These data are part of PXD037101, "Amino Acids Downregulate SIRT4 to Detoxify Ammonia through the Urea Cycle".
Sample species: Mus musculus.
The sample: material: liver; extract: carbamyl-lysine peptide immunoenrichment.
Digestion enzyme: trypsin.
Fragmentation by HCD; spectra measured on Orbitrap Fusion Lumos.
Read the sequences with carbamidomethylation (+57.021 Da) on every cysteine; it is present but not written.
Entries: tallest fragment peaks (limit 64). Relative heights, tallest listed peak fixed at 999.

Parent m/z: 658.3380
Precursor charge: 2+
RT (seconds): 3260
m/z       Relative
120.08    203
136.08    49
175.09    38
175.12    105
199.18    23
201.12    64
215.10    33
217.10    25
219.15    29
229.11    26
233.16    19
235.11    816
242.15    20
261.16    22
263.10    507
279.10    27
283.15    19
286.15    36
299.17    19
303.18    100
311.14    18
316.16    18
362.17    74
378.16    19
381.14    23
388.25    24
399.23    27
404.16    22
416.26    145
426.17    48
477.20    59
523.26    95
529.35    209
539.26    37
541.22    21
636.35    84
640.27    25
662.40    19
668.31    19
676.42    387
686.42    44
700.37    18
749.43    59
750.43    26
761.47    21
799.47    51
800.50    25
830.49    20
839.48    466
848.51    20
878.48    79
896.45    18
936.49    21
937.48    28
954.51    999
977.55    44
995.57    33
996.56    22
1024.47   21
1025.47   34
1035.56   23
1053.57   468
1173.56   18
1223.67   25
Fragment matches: 120.08 immonium F | 136.08 immonium Y | 175.12 y1 | 215.10 int. VD | 233.16 int. FL-CO | 235.11 a2 | 242.15 int. IQ | 261.16 int. FL | 263.10 b2 | 279.10 int. DY | 283.15 int. YF-CO | 286.15 y2-NH3 | 303.18 y2 | 311.14 int. YF | 362.17 b3 | 399.23 y3-NH3 | 416.26 y3 | 426.17 int. DYF | 477.20 b4 | 529.35 y4 | 539.26 int. DYFL | 676.42 y5 | 839.48 y6 | 936.49 y7-H2O | 937.48 y7-NH3 | 954.51 y7 | 1035.56 y8-H2O | 1053.57 y8
Assignment: DFVDYFLIQR [near certain]
Monoisotopic mass: 1314.6608 Da; Mass error: +0.5 ppm; Taxon: Mus musculus; Observed mass: 1314.661 Da; Order not fixed by the main ion series: D1-F2